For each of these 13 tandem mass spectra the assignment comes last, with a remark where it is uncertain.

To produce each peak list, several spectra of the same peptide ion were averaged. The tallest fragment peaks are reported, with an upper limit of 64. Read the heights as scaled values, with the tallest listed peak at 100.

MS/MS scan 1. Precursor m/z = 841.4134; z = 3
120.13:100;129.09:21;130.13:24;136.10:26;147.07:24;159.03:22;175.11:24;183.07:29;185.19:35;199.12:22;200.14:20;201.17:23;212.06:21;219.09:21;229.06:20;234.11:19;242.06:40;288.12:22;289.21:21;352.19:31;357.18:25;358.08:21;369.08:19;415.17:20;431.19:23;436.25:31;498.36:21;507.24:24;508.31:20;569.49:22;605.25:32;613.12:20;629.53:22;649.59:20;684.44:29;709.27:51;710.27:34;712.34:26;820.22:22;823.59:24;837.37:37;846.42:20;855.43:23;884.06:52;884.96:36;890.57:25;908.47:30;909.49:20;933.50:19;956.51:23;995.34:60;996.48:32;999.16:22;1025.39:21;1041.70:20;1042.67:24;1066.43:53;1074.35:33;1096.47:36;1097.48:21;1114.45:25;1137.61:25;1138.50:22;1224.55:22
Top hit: AGLLEDEDIASLASAASAQGSEFAAK, 0.99
Modifications: none
Molecular formula: C107H172N28O42
Intensity explained: 42%
Fragment matches: 147.07 -> y1 +K, 436.25 -> y4 +FAA, 709.27 -> y7 +GSE, 837.37 -> y8 +Q, 908.47 -> y9 +A, 995.34 -> y10 +S, 498.36 -> y10(2+), 1066.43 -> y11 +A, 1137.61 -> y12 +A, 1224.55 -> y13 +S, 613.12 -> y13(2+), 242.06 -> b3 +AGL, 956.51 -> b9, 1114.45 -> b11 +AS, 1096.47 -> b11-18, 684.44 -> b14-18(2+), 129.09 -> b2 or y1-18, 120.13 -> imm(F), 909.49 -> y9+i, 996.48 -> y10+i, 1097.48 -> b11-18+i, 1138.50 -> y12+i

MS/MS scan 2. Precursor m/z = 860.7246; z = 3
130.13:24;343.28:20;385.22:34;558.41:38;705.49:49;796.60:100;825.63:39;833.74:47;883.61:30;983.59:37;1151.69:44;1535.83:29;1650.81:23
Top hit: AM(+15.99)AAEIEVVDGPN(+0.98)DEGEMFTRPGK, 0.50; or AMAAEIEVVDGPN(+0.98)DEGEM(+15.99)FTRPGK, 0.10
Fragment matches for the first candidate: 558.41 -> y5, 705.49 -> y6 +F, 1151.69 -> y10, 1535.83 -> y14, 1650.81 -> y15 +D, 825.63 -> y15(2+), 130.13 -> y1-17, 343.28 -> b4-18

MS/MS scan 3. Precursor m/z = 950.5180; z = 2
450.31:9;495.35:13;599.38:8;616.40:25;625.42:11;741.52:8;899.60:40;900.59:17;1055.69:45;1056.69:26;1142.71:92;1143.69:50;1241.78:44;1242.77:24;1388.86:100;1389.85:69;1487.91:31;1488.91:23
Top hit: ANNLVFVSGVLGLNPETR, 0.90
Modifications: none
Molecular formula: C84H138N24O26
Intensity explained: 97%
Fragment matches: 616.40 -> y5, 899.60 -> y8 +LGL, 1055.69 -> y10 +GV, 1142.71 -> y11 +S, 1241.78 -> y12 +V, 1388.86 -> y13 +F, 1487.91 -> y14 +V, 599.38 -> y5-17, 495.35 -> b5-17, 741.52 -> b7-17, 900.59 -> y8+i, 1056.69 -> y10+i, 1143.69 -> y11+i, 1242.77 -> y12+i, 1389.85 -> y13+i, 1488.91 -> y14+i

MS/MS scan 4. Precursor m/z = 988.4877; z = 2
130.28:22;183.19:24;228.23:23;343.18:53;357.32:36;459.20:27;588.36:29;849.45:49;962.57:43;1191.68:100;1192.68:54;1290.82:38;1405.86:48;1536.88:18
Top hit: DLPNMDVTGALDPYVEVK, 0.90
Modifications: none
Molecular formula: C87H138N20O30S
Intensity explained: 76%
Fragment matches: 849.45 -> y7, 962.57 -> y8 +L, 1191.68 -> y11 +TGA, 1290.82 -> y12 +V, 1405.86 -> y13 +D, 1536.88 -> y14 +M, 130.28 -> y1-17, 228.23 -> y2-18, 357.32 -> y3-18, 1192.68 -> y11+i

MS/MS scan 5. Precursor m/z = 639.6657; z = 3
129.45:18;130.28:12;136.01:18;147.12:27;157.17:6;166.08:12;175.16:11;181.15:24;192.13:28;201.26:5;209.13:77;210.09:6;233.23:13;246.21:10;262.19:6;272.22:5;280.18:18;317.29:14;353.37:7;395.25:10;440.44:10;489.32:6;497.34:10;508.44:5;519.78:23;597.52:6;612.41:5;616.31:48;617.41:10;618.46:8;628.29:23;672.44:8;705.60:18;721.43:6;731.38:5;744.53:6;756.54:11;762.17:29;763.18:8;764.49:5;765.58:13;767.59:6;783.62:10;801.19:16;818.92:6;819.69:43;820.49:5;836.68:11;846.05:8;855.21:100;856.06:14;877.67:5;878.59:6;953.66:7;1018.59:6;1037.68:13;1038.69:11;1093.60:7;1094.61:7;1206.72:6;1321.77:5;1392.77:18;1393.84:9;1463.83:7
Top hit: AHADLSERPPSPGLGDAVK, 0.99
Modifications: none
Molecular formula: C82H133N25O28
Intensity explained: 62%
Fragment matches: 147.12 -> y1 +K, 246.21 -> y2 +V, 317.29 -> y3 +A, 756.54 -> y8, 1037.68 -> y11 +PPS, 519.78 -> y11(2+), 597.52 -> y12(2+) +R, 705.60 -> y14(2+) +SE, 762.17 -> y15(2+) +L, 819.69 -> y16(2+) +D, 855.21 -> y17(2+) +A, 616.31 -> y18(3+) +H, 209.13 -> b2 +AH, 280.18 -> b3 +A, 395.25 -> b4 +D, 801.19 -> b16(2+), 836.68 -> b17(2+) +A, 1392.77 -> y14-17, 846.05 -> y17-18(2+), 192.13 -> b2-17, 262.19 -> b3-18, 181.15 -> a2, 1393.84 -> y14-17+i

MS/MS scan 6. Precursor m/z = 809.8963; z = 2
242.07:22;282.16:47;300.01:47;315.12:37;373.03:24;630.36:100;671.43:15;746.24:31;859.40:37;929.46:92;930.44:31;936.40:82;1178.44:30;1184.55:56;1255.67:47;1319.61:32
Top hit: EAVAAM(+15.99)TAVEAQQQR, 0.60
Fragment matches: 630.36 -> y5, 929.46 -> y8 +AVE, 1319.61 -> y12, 300.01 -> b3 +EAV, 282.16 -> b3-18, 930.44 -> y8+i

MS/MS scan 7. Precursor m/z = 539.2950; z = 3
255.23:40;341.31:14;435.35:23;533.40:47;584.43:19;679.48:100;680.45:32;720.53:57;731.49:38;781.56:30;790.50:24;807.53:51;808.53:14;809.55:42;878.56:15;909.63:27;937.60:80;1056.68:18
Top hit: ARPVLGGSAQFPYPR, 0.90
Modifications: none
Molecular formula: C74H114N22O19
Intensity explained: 89%
Fragment matches: 435.35 -> y3 +YPR, 679.48 -> y5 +FP, 807.53 -> y6 +Q, 878.56 -> y7 +A, 809.55 -> b9, 937.60 -> b10 +Q, 255.23 -> y2-17, 790.50 -> y6-17, 720.53 -> b8-18, 781.56 -> a9, 909.63 -> a10, 1056.68 -> a11, 533.40 -> precursor-18(3+), 680.45 -> y5+i, 808.53 -> y6+i

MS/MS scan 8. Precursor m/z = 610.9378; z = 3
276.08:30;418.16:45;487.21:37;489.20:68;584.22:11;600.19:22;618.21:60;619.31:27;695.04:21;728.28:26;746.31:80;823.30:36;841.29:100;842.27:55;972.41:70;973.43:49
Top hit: EEGEGDKNPEQEAAAEK, 0.90
Modifications: none
Molecular formula: C73H115N21O34
Intensity explained: 91%
Fragment matches: 276.08 -> y2 +EK, 418.16 -> y4 +AA, 489.20 -> y5 +A, 618.21 -> y6 +E, 746.31 -> y7 +Q, 972.41 -> y9 +PE, 487.21 -> y9(2+), 600.19 -> y6-18, 841.29 -> b8-18, 728.28 -> y7-18 or b7-17, 619.31 -> y6+i, 842.27 -> b8-18+i, 973.43 -> y9+i

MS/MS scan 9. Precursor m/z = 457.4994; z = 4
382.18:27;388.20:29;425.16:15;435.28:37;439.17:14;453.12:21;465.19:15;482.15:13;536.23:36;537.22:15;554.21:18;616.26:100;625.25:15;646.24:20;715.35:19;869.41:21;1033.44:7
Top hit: APVGGATAAVYSHAADLKK, 0.90
Modifications: none
Molecular formula: C81H131N23O25
Intensity explained: 50%
Fragment matches: 388.20 -> y3 +LKK, 869.41 -> y8, 435.28 -> y8(2+), 382.18 -> b5, 554.21 -> b7 +AT, 625.25 -> b8 +A, 536.23 -> b7-18, 425.16 -> a6 or y12(3+), 537.22 -> b7-18+i

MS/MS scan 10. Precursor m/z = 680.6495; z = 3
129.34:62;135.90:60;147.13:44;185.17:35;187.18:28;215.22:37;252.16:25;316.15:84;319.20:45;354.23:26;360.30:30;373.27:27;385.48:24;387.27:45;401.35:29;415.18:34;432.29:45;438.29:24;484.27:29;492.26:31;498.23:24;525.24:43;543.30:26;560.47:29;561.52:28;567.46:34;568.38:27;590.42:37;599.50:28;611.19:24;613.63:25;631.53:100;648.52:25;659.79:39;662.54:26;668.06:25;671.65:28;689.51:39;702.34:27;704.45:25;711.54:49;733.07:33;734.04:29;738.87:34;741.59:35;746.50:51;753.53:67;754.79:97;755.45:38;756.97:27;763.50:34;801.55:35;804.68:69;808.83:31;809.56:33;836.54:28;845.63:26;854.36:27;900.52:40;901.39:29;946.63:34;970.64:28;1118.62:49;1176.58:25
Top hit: EGM(+15.99)VVSSSADDAWETVGRK, 0.99
Modifications: oxidation on M3
Molecular formula: C84H134N24O33S
Intensity explained: 26%
Fragment matches: 147.13 -> y1 +K, 360.30 -> y3 +GR, 560.47 -> y5 +TV, 689.51 -> y6 +E, 438.29 -> y7(2+) +W, 946.63 -> y8 +A, 1176.58 -> y10 +DD, 668.06 -> y12(2+) +SA, 711.54 -> y13(2+) +S, 754.79 -> y14(2+) +S, 804.68 -> y15(2+) +V, 854.36 -> y16(2+) +V, 187.18 -> b2 +EG, 543.30 -> y5-17, 702.34 -> y13-18(2+), 415.18 -> b4-18

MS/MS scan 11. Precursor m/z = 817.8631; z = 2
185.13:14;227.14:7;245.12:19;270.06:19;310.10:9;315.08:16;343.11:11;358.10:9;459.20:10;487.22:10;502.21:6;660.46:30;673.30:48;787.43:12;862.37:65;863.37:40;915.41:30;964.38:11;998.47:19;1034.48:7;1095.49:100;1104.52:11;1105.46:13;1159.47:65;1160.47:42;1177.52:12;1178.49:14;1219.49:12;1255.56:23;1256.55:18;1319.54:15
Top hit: DTVC(+57.02)PM(+15.99)EISTYFR, 0.90
Modifications: carbamidomethylation on C4 and oxidation on M6
Molecular formula: C70H107N17O24S2
Intensity explained: 32%
Fragment matches: 673.30 -> y5, 915.41 -> y7 +EI, 1159.47 -> y9 +PM(+15.99), 1319.54 -> y10 +C(+57.02), 660.46 -> y10(2+), 1160.47 -> y9+i

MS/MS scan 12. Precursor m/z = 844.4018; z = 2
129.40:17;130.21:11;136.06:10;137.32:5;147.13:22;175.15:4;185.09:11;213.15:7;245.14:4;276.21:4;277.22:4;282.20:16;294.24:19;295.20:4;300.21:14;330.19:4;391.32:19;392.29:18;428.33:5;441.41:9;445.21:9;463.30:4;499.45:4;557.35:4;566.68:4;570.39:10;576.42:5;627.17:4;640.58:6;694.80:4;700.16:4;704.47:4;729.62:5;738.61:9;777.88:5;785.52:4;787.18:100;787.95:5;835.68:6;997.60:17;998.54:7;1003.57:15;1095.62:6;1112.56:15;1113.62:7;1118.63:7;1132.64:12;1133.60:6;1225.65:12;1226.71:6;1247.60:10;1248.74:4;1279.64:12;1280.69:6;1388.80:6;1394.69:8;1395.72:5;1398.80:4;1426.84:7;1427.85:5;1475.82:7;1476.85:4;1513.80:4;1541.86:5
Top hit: DPSYLDGRVDEFFK, 0.99
Modifications: none
Molecular formula: C77H110N18O25
Intensity explained: 68%
Fragment matches: 147.13 -> y1 +K, 294.24 -> y2 +F, 441.41 -> y3 +F, 570.39 -> y4 +E, 997.60 -> y8, 499.45 -> y8(2+), 1112.56 -> y9 +D, 1225.65 -> y10 +L, 1388.80 -> y11 +Y, 1475.82 -> y12 +S, 738.61 -> y12(2+), 787.18 -> y13(2+) +P, 213.15 -> b2 +DP, 300.21 -> b3 +S, 463.30 -> b4 +Y, 576.42 -> b5 +L, 1003.57 -> b9, 1118.63 -> b10 +D, 1247.60 -> b11 +E, 1394.69 -> b12 +F, 1541.86 -> b13 +F, 276.21 -> y2-18, 1095.62 -> y9-17, 282.20 -> b3-18, 445.21 -> b4-18, 185.09 -> a2, 1513.80 -> a13, 835.68 -> precursor-18(2+), 136.06 -> imm(Y), 998.54 -> y8+i, 1113.62 -> y9+i, 1226.71 -> y10+i, 1248.74 -> b11+i, 1395.72 -> b12+i, 1476.85 -> y12+i

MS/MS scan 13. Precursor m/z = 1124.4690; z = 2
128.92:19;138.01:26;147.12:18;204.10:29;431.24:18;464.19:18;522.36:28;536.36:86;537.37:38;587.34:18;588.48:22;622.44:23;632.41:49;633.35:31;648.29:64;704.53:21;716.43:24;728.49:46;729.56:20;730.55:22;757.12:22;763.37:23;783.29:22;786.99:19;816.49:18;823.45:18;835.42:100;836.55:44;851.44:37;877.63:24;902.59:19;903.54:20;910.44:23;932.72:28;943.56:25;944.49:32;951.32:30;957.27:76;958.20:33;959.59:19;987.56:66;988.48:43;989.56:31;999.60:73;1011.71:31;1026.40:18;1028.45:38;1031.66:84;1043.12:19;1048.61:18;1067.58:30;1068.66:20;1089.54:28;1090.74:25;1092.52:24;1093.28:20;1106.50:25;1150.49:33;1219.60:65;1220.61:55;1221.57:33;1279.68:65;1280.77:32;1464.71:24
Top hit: ADPM(+15.99)SHETNVAQTSDGADEEK, 0.90
Modifications: oxidation on M4
Molecular formula: C88H138N26O41S
Intensity explained: 17%
Fragment matches: 147.12 -> y1 +K, 648.29 -> y6, 763.37 -> y7 +D, 951.32 -> y9 +TS, 1150.49 -> y11 +AQ, 1464.71 -> y14 +TNV, 1031.66 -> y19(2+), 431.24 -> b4, 999.60 -> b9

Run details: The sample was taken from Zea mays. For these spectra the fragmentation method was HCD. Fragments were measured at unit resolution, so match them within 0.5 m/z.